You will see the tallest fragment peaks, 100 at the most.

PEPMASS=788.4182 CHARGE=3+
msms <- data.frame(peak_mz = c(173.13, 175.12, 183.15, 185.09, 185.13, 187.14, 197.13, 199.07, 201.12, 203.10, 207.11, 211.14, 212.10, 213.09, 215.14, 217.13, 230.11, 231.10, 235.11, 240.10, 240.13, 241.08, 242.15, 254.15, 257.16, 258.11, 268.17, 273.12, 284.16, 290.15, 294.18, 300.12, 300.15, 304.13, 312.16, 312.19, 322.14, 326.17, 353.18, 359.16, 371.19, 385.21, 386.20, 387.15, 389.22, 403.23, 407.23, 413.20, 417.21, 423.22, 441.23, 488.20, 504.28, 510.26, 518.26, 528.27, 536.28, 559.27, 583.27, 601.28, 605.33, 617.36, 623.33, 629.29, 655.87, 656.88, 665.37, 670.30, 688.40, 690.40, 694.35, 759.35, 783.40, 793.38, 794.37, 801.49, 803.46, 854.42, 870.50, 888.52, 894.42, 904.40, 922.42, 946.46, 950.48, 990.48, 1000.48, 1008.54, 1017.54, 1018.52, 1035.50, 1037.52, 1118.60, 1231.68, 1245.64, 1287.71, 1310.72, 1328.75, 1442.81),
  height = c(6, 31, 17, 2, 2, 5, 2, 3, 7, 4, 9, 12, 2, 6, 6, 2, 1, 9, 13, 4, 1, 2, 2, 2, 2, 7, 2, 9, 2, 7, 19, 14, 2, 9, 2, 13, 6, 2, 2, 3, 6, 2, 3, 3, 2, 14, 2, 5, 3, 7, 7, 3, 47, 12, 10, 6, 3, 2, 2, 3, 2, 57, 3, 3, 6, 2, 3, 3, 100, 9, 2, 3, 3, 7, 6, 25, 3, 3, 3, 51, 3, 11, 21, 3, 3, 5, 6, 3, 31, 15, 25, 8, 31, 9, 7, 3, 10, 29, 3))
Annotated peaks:
y(1): 175.12
y(2): 290.15
y(3): 403.23
y(4): 504.28
y(5): 617.36
y(6): 688.40
y(8): 888.52
y(10): 1118.60
y(11): 1231.68
y(12): 1328.75
b(3): 322.14
b(7): 793.38
b(8): 922.42
b(9): 1035.50
b(11): 1245.64
y(2)-NH3: 273.12
y(3)-NH3: 386.20
y(8)-H2O: 870.50
y(12)-H2O++: 655.87
b(3)-H2O: 304.13
b(4)-H2O: 417.21
b(5)-H2O: 518.26
b(8)-H2O: 904.40
a(8): 894.42
int. SL-CO: 173.13
int. LP-CO: 183.15
int. AL: 185.13
int. LT-CO: 187.14
int. LT-H2O: 197.13
int. SL: 201.12
int. TE-CO: 203.10
int. LP: 211.14
int. TE-H2O: 213.09
int. LT: 215.14
int. EQ-CO: 230.11
int. TE: 231.10
int. EQ-H2O: 240.10
int. EQ: 258.11
int. PLT-H2O: 294.18
int. PLT: 312.19
int. QEL-H2O: 353.18
int. TEQ: 359.16
int. QEL: 371.19
int. EQE: 387.15
int. PLTE: 441.23
int. TEQE: 488.20
int. PLTES: 528.27
Assignment: YSALTEQELPLTESLALTIDR
How sure: 0.98
Lower-ranked matches: none found
Mods: none | Monoisotopic mass: 2362.2268 Da | Cleavages seen: 13 of 20 | Neutral mass: 2362.233 Da | Residues whose order the peaks leave open: Y1-A3, L4-Q7, T12-E13, S14-L15

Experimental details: The peptides come from proteins digested with trypsin. Acquisition: HCD on Q Exactive HF.